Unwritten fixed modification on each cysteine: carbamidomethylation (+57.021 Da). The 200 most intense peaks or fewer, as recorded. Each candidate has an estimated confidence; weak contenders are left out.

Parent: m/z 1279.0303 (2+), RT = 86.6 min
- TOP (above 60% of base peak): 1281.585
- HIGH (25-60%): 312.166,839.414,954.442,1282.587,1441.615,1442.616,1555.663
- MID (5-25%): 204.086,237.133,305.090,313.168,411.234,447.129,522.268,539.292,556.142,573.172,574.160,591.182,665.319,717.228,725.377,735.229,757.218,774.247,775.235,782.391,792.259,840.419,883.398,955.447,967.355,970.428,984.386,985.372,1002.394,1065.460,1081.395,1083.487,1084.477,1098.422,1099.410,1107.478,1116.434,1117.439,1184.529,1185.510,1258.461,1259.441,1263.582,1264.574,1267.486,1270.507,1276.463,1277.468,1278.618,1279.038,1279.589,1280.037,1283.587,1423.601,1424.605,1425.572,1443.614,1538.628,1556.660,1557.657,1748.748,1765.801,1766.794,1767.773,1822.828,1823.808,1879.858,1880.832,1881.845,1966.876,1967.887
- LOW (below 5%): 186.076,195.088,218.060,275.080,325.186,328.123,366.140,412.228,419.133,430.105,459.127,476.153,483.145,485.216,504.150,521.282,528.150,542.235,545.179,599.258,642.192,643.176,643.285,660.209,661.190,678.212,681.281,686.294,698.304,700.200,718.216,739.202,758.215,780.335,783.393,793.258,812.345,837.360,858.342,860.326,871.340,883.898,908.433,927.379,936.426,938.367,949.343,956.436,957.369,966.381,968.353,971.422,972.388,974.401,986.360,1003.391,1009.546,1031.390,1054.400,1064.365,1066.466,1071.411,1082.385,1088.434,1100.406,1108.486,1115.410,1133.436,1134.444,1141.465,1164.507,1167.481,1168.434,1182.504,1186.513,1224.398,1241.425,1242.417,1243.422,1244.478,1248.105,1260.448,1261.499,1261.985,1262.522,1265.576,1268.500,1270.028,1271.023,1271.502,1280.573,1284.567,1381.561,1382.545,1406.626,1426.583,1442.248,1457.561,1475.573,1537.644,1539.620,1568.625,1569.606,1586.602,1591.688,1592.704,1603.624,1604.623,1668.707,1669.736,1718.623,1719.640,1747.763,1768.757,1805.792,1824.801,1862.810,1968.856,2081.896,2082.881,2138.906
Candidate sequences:
1) SGCNGDSGGPLNCPTEDGGWQVHGV: 99%
Monoisotopic mass: 2556.0394 Da; Cleavages seen: 19 of 24; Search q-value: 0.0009; Peptide ends: one end was not made by the enzyme
Marked peaks: 1281.59 y12, 839.41 y8, 1282.59 y12+i, 1441.62 y13, 954.44 y9, 312.17 y3, 1442.62 y13+i, 1555.66 y14, 1765.80 y16, 1556.66 y14+i, 1766.79 y16+i, 1276.46 b13, 955.45 y9+i, 1879.86 y18, 840.42 y8+i, 1283.59 y12+2i, 1116.43 b12, 411.23 y4, 1822.83 y17, 591.18 b6, 782.39 y7, 1966.88 y19, 1002.39 b11, 1263.58 y12-H2O, 1424.61 y13-NH3, 1083.49 y10, 539.29 y5, 792.26 b9, 1259.44 b13-NH3, 1277.47 b13+i, 1967.89 y19+i, 775.24 b9-NH3, 574.16 b6-NH3, 1443.61 y13+2i, 984.39 b11-H2O, 1557.66 y14+2i, 1099.41 b12-NH3, 1264.57 y12-H2O+i, 985.37 b11-NH3, 774.25 b9-H2O, 725.38 y6, 1423.60 y13-H2O, 1184.53 y11, 1117.44 b12+i, 1538.63 y14-NH3, 1270.51 parent-NH3²⁺, 447.13 int CNGD, 305.09 b3, 1098.42 b12-H2O, 883.40 y16²⁺, 313.17 y3+i, 1065.46 y10-H2O, 717.23 b8-H2O, 1748.75 y16-NH3, 237.13 int VH, 573.17 b6-H2O, 1258.46 b13-H2O, 735.23 b8, 522.27 y5-NH3, 1100.41 b12-NH3+i, 1003.39 b11+i, 325.19 int PLN, 1260.45 b13-NH3+i, 678.21 b7, 1539.62 y14-NH3+i, 660.21 b7-H2O, 883.90 y16²⁺+i, 1718.62 b17, 783.39 y7+i, 1862.81 y18-NH3, 661.19 b7-NH3, 476.15 b5, 275.08 int CN, 1805.79 y17-NH3, 974.40 a11, 459.13 b5-NH3, 195.09 int HG, 1747.76 y16-H2O, 936.43 y9-H2O, 1066.47 y10-H2O+i, 2081.90 y20, 1603.62 b16, 1586.60 b16-NH3, 1265.58 y12-H2O+2i, 718.22 b8-NH3, 1604.62 b16+i, 1719.64 b17+i, 1537.64 y14-H2O, 2138.91 y21, 1088.43 a12, 218.06 int GC, 485.22 int PLNC, 793.26 b9+i, 1270.03 parent-H2O²⁺, 419.13 b4, 1457.56 b15-NH3

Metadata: Proteins were digested with trypsin.